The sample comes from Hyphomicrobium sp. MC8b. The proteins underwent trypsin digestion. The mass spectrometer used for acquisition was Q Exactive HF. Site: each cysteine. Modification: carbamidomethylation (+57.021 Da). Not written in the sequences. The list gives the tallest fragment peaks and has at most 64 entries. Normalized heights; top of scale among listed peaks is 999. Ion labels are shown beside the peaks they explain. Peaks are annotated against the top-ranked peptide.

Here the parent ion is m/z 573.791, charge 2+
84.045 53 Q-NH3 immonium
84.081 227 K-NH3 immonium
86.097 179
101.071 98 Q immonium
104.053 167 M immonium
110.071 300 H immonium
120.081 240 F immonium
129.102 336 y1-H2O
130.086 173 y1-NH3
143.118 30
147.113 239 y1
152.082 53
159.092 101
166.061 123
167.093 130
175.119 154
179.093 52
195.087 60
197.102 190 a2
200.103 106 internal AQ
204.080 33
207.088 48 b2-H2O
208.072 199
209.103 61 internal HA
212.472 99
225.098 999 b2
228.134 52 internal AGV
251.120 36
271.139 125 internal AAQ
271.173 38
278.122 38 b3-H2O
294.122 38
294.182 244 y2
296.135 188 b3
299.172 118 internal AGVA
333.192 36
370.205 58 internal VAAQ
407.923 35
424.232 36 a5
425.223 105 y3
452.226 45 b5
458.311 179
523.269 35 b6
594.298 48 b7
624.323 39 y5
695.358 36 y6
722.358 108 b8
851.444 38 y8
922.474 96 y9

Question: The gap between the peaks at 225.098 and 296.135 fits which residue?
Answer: The distance between the peaks is 71.037, which fits the residue mass of alanine (A), 71.037.

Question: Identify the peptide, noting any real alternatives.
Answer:
  SHAGVAAQMFK (confidence 99%)

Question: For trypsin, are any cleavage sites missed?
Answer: Zero.